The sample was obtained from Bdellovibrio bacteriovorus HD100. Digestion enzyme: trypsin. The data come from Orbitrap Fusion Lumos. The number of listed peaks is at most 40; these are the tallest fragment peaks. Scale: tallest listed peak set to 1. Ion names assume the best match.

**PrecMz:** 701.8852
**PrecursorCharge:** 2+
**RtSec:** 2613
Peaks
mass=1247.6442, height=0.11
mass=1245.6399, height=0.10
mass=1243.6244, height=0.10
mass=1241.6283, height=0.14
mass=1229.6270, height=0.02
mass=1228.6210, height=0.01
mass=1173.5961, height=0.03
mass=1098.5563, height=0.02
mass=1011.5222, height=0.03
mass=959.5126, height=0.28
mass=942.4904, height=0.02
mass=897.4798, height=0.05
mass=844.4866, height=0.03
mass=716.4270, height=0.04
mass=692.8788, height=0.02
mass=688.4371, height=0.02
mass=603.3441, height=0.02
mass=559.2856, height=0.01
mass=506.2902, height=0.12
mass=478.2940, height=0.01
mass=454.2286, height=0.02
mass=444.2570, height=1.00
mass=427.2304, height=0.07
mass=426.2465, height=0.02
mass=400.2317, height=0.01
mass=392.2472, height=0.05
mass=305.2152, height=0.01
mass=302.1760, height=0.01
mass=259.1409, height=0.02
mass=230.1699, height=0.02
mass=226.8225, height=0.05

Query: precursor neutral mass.
The expression (m/z − 1.00728) × 2 evaluates to 1401.756 Da.

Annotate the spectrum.
- y4, 444.2570
- y5 +D, 559.2856
- y8 +PLQ, 897.4798
- y9 +N, 1011.5222
- b1 +(tmtpro)-S, 392.2472
- b2 +N, 506.2902
- b3 +P, 603.3441
- b4 +L, 716.4270
- b5 +Q, 844.4866
- b6 +D, 959.5126
- y2-NH3, 259.1409
- y4-H2O, 426.2465
- y4-NH3, 427.2304
- b6-NH3, 942.4904
- a2, 478.2940
- a4, 688.4371
- prec-H2O 2+, 692.8788
- PLQD internal, 454.2286
- tag ion, 305.2152

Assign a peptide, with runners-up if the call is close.
(tmtpro)-SNPLQDPATR
Confidence: 99%